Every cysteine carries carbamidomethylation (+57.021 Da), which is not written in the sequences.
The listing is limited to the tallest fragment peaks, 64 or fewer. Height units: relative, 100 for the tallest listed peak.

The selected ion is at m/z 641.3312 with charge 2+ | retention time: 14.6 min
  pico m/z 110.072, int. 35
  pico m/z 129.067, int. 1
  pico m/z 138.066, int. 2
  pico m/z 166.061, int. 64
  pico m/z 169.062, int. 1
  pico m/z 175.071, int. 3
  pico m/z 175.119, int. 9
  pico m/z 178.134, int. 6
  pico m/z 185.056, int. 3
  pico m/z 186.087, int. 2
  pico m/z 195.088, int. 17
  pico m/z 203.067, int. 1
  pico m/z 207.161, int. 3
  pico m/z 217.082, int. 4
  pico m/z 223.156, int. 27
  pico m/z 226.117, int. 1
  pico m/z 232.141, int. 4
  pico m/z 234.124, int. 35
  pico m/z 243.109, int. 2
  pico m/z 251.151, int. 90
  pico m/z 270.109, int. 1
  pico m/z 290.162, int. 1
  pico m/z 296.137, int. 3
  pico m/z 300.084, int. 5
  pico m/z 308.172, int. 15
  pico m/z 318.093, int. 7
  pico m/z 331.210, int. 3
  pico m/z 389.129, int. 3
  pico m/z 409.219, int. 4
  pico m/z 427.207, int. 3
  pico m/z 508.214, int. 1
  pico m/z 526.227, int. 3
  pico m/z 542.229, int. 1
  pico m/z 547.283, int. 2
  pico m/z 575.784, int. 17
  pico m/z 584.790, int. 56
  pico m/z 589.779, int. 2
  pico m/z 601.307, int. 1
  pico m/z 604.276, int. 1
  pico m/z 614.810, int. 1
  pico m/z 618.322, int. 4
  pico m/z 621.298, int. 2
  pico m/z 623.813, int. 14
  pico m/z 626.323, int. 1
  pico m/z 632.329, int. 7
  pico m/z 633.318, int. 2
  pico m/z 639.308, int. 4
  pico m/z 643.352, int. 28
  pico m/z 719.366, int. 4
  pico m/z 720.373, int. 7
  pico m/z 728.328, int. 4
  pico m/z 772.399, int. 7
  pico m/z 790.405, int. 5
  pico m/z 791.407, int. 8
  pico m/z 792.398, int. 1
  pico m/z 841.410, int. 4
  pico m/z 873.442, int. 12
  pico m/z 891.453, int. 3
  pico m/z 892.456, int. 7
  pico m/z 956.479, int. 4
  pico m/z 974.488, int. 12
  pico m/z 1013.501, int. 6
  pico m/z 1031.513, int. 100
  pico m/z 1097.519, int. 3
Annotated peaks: 110.072 [imm H], 175.119 [y1], 195.088 [internal HG], 223.156 [a2], 232.141 [y2], 251.151 [b2], 290.162 [b3-H2O], 296.137 [internal HGT], 308.172 [b3], 409.219 [b4], 575.784 [y11-H2O^2+], 584.790 [y11^2+], 621.298 [b6-H2O], 626.323 [y6-NH3], 632.329 [p-H2O^2+], 639.308 [b6], 643.352 [y6], 772.399 [y7], 873.442 [y8], 956.479 [y9-H2O], 974.488 [y9], 1013.501 [y10-H2O], 1031.513 [y10]
First choice: IHGTTEPNSIGR
Probability: 99%
PTMs: none
Chemical formula: C53H88N18O19
Explained intensity: 67%
Bond coverage: 8 of 11
Source protein: ErfK/YbiS/YcfS/YnhG family protein (Pden_0522, A1AZE0)
Location: 151-162
Taxon: Paracoccus denitrificans
Precursor neutral mass: 1280.648 Da
Order not shown by the fragments: P7-I10
Apparently also in the isolation window: DSDATATASEGVR, charge 2, m/z 640.29; its peaks: 203.067 [b2], 318.093 [b3], 331.210 [y3], 389.129 [b4], 547.283 [y5], 618.322 [y6], 719.366 [y7], 790.405 [y8], 891.453 [y9]

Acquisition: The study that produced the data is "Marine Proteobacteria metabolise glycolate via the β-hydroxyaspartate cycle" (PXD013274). The origin of the sample is Paracoccus denitrificans PD1222. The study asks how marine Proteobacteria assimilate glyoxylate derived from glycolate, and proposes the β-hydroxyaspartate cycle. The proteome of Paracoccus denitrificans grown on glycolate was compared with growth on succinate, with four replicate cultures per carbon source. Recorded for this sample: strain: PD1222; material: cells; time: mid-exponential phase; extract: SDS lysate, tryptic peptides (SP3). Enzyme: trypsin. Instrument | Q Exactive.